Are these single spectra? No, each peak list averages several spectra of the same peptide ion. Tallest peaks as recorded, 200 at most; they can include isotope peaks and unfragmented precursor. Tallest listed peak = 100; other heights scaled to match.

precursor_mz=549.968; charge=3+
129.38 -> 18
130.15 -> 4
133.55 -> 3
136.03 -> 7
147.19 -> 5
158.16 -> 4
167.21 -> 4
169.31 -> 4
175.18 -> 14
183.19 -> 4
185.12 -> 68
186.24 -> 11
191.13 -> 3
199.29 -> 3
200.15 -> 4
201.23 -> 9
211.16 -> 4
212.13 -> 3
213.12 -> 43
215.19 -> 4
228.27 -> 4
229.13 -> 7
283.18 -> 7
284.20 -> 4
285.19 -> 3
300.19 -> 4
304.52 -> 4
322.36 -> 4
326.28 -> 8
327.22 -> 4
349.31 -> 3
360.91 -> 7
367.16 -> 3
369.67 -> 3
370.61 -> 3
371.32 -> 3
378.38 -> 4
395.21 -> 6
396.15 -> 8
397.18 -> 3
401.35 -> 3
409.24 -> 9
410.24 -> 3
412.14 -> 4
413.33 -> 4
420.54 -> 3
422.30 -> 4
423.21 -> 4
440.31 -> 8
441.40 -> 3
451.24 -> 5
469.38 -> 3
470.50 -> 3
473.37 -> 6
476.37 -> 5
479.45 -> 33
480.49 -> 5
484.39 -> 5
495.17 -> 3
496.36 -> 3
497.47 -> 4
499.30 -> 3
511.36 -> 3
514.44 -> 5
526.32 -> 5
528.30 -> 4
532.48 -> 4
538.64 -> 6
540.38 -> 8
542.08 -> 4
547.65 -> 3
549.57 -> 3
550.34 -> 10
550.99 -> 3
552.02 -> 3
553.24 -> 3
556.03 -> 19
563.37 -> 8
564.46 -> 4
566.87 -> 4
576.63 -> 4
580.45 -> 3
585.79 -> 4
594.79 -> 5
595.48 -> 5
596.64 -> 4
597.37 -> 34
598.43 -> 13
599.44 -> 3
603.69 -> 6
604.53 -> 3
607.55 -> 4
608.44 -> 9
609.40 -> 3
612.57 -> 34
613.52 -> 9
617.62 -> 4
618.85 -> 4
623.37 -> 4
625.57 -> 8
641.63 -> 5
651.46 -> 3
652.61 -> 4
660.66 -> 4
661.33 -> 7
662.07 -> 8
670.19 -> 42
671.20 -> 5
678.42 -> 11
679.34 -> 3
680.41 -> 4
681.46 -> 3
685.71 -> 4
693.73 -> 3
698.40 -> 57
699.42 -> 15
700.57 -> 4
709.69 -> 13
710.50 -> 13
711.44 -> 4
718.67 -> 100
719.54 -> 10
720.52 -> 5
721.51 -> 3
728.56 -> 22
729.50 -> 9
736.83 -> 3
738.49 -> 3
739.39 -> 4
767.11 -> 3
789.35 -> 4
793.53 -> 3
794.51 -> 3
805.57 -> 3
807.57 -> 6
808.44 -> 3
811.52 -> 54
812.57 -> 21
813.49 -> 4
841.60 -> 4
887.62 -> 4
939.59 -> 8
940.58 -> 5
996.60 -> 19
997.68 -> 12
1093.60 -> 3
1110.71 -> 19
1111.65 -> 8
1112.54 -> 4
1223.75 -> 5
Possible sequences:
1. VLPDLNGKLTGMSFR 0.99
Mods: none | Chemical formula: C73H122N20O21S | Explained intensity: 53% | Cleavages seen: 13 of 14 | Source protein: Glyceraldehyde-3-phosphate dehydrogenase 1, cytosolic (GAPC1, P08735)
Explained peaks: 718.67 (y13^2+); 185.12 (a2); 698.40 (y6); 811.52 (y7); 213.12 (b2 or b4^2+); 670.19 (y12^2+); 597.37 (y5); 612.57 (y11^2+); 479.45 (y13^3+); 728.56 (b14-H2O^2+); 812.57 (y7 13C); 996.60 (y9); 1110.71 (y10); 556.03 (y10^2+); 699.42 (y6 13C); 175.18 (y1); 598.43 (y5 13C); 997.68 (y9 13C); 409.24 (y3); 1111.65 (y10 13C); 939.59 (y8); 540.38 (y4); 1223.75 (y11); 940.58 (y8 13C); 322.36 (y2); 680.41 (y6-H2O); 410.24 (y3 13C)

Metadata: The sample material stems from Zea mays. Ions fragmented via HCD. MS2 resolution: low (0.5 m/z tolerance).